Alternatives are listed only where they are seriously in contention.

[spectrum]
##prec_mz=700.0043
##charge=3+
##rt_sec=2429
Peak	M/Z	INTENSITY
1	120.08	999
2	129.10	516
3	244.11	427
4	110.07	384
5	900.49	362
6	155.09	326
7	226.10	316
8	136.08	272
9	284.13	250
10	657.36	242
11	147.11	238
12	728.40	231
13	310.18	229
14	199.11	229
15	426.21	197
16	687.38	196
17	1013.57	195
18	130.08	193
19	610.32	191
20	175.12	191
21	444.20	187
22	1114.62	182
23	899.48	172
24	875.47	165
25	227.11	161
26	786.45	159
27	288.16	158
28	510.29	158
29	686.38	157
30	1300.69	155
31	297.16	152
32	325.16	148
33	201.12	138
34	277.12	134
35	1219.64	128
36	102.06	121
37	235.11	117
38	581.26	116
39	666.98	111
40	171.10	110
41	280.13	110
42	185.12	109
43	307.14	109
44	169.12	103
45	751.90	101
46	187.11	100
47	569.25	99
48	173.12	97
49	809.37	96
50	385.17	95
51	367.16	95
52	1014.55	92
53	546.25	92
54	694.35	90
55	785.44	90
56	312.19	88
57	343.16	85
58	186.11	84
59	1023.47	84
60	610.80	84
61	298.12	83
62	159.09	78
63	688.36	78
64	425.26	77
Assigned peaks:
110.07  imm. H
120.08  imm. F
130.08  y1-NH3
136.08  imm. Y
147.11  y1
307.14  y2
444.20  y3
569.25  int(PGNYH)
581.26  y4
666.98  y16+++
694.35  y5
809.37  y6
1023.47  y8
Top candidate: VPGNYHFLFDVDLHHC[+57.0215]K (fairly confident)
Modified residues: carbamidomethylation on C16
Precursor mass error: +1.0 ppm
Matched intensity: 26%
Cleavages seen: 8 of 16
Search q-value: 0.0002
Precursor neutral mass: 2096.991 Da

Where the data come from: enzyme=trypsin. Spectra were acquired on Q Exactive HF-X.